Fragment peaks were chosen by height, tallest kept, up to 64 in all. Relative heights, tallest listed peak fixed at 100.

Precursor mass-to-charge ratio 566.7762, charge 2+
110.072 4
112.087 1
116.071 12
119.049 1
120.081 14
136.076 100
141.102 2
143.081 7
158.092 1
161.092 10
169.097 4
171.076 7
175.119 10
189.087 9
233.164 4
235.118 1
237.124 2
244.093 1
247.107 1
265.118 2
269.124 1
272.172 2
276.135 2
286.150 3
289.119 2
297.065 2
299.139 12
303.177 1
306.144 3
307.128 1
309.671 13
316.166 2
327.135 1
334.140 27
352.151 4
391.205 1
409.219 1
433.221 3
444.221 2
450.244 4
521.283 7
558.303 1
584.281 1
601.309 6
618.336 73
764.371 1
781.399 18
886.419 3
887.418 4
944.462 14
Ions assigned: 136.076 -> Imm-Y, 618.336 -> y5, 334.140 -> b3-18, 781.399 -> y6, 120.081 -> Imm-F, 944.462 -> y7, 309.671 -> y5^2, 299.139 -> YY-28 internal, 161.092 -> a2, 175.119 -> y1, 189.087 -> b2, 171.076 -> b2-18, 521.283 -> y4, 601.309 -> y5-17, 450.244 -> y3, 352.151 -> b3, 169.097 -> PA internal, 286.150 -> y2-17, 433.221 -> y3-17, 237.124 -> TY-28 internal, 276.135 -> FQ internal, 444.221 -> PAFQ internal, 316.166 -> PAF internal, 265.118 -> TY internal, 141.102 -> PA-28 internal, 303.177 -> y2, 158.092 -> y1-17, 764.371 -> y6-17, 327.135 -> YY internal, 247.107 -> TY-18 internal, 391.205 -> y6^2, 112.087 -> Imm-R-17
Possible sequences:
1) STYYPAFQR	very strong
Modifications: none | Theoretical neutral mass: 1131.5349 Da | Precursor error: +2.6 ppm | Backbone bonds with an ion: 7 of 8 | Order not shown by the fragments: S1-T2

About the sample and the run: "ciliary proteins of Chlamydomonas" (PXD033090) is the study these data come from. Organism: Chlamydomonas reinhardtii. Recorded for this sample: strain: 21gr (CC-1690, mt+); genotype: wild type; material: cilia. Proteins were cut into peptides with trypsin. Fragmentation: HCD; instrument: Q Exactive HF.